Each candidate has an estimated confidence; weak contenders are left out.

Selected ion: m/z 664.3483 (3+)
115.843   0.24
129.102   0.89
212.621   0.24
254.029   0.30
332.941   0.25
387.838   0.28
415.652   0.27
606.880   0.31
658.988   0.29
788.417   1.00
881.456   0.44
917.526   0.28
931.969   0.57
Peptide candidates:
1. KTGEPVYNAIVWQC[Propionamide]RR | outside chance, 30%
Annotation: 788.417 = y12^2 | 881.456 = y14^2 | 931.969 = y15^2

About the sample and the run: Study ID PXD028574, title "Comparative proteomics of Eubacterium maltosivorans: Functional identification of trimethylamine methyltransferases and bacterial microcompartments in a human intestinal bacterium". Sampled organism(s): Eubacterium maltosivorans. Conditions of this sample: material: cells; medium: basal medium with 2.5 g/L peptone and 2.5 g/L yeast extract; treatment: betaine; dose: 20 mM; time: late exponential phase. The protease here was trypsin. Spectra were recorded on Orbitrap Exploris 480 using HCD fragmentation.